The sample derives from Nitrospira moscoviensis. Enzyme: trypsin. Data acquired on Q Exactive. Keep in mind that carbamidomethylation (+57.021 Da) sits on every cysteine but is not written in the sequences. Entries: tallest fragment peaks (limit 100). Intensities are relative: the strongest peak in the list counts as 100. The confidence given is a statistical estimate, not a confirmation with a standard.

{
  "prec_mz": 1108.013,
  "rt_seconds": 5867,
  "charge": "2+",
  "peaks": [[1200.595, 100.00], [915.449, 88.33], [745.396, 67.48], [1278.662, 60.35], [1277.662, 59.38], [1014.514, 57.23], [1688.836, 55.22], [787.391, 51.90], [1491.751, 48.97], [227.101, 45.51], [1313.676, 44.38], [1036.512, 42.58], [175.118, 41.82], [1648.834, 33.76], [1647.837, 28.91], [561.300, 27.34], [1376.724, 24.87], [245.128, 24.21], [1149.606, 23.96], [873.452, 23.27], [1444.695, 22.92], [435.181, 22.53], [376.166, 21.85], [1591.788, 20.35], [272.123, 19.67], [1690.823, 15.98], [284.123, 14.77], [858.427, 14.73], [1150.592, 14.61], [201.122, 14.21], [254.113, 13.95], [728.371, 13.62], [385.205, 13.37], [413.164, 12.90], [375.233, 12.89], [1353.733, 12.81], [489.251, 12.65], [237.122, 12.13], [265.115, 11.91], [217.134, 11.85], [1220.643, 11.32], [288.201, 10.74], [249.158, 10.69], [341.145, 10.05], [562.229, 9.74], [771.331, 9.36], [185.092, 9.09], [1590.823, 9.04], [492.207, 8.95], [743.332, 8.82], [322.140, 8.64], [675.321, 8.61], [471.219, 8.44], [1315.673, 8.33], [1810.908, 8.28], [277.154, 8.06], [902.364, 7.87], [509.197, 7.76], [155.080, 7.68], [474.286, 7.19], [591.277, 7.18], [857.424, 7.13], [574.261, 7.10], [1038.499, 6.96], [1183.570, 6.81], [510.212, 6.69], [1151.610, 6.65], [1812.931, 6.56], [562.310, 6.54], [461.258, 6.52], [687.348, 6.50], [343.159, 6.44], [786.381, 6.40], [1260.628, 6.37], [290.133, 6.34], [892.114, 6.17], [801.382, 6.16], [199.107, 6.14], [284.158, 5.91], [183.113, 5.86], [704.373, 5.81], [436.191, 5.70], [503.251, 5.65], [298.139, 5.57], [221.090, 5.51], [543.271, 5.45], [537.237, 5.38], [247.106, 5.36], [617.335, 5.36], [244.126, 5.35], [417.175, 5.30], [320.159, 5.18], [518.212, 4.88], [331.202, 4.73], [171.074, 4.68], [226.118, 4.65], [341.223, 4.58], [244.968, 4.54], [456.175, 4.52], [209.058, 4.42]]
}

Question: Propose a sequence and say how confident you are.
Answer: ADGGPEPFMIWVGAPEGESIR
Reliability: high, 90%

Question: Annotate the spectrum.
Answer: 175.118 y1 | 226.118 internal-GAP | 284.123 internal-GPE | 288.201 y2 | 298.139 internal-APE | 341.145 internal-GGPE | 375.233 y3 | 376.166 internal-PFM | 413.164 internal-PEGE | 471.219 internal-PEPF | 489.251 internal-PFMI | 509.197 b6-H2O | 561.300 y5 | 743.332 a8 | 771.331 b8 | 787.391 y7 | 858.427 y8 | 902.364 b9 | 915.449 y9 | 1014.514 y10 | 1183.570 y11-NH3 | 1200.595 y11 | 1313.676 y12 | 1591.788 y14 | 1688.836 y15

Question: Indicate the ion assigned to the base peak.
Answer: The ion observed at m/z 1200.595 is y11. It represents the last 11 residues (WVGAPEGESIR), charge 1+.

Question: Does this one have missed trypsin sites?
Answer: Zero missed sites.

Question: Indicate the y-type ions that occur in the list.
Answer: y1, y2, y3, y5, y7, y8, y9, y10, y11, y12, y14 and y15.